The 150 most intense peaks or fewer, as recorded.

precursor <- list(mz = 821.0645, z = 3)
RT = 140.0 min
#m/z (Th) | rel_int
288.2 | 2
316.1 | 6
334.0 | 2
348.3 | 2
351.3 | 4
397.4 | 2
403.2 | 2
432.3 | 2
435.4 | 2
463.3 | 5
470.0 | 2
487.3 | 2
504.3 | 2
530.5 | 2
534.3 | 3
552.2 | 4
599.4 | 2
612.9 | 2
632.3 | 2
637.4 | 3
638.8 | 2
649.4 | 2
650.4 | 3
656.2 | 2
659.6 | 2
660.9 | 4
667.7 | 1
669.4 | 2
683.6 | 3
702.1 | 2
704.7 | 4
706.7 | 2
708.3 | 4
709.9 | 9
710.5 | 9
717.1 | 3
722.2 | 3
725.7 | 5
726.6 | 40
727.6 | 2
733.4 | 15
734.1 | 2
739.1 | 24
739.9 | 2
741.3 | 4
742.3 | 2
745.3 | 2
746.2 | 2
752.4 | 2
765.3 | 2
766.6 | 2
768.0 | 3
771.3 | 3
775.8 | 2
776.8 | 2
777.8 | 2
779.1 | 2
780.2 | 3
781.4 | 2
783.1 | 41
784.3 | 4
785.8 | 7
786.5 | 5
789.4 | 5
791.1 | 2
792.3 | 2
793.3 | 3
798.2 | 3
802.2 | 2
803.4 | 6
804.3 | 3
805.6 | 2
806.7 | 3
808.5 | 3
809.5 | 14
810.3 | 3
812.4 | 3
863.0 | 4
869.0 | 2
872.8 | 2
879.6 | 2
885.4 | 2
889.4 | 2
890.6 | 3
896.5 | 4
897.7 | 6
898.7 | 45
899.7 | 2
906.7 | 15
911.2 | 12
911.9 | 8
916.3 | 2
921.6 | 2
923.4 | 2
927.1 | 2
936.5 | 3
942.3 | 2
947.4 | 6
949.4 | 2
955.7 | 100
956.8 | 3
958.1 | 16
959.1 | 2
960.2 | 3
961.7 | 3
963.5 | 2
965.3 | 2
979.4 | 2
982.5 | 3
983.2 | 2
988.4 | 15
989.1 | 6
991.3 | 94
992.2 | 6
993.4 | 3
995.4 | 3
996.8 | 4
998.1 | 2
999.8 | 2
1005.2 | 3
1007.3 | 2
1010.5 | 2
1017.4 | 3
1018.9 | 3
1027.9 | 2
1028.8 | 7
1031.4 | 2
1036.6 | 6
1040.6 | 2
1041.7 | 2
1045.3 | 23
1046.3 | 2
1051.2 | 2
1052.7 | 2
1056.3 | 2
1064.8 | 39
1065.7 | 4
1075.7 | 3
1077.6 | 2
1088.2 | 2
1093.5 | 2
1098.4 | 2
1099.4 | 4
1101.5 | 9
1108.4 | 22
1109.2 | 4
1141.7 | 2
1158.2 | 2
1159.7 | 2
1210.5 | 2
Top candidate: DMSFANC[Carbamidomethyl]ALPYVIGEVVEDR[Label:13C(6)15N(4)]R[Label:13C(6)15N(4)]
Confidence: 90%
Elemental formula: C93[13C]12H165N21[15N]8O34S2; Theoretical neutral mass: 2460.1681 Da; Error: +1.5 ppm; Cleavages seen: 8 of 20; Taxon: Staphylococcus aureus; Residues whose order the peaks leave open: D1-M2, C7-A8, P10-D19
Labelled peaks: 351.3 y2, 552.2 b5, 710.5 y18³⁺, 726.6 y12²⁺, 739.1 y19³⁺, 783.1 y13²⁺, 809.5 y14-H2O²⁺, 898.7 y15²⁺, 955.7 y16²⁺, 991.3 y17²⁺, 1010.5 b9, 1064.8 y18²⁺, 1108.4 y19²⁺

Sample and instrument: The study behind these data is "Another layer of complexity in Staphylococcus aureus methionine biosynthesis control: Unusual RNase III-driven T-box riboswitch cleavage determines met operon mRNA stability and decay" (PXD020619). Source species: Staphylococcus aureus subsp. aureus str. Newman. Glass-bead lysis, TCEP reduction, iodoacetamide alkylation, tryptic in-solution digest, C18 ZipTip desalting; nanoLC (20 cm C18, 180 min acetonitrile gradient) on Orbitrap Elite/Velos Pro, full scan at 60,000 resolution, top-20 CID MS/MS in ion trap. The digestion used trypsin. Frag. method: CID. Fragments were measured at unit resolution, so match them within 0.5 m/z.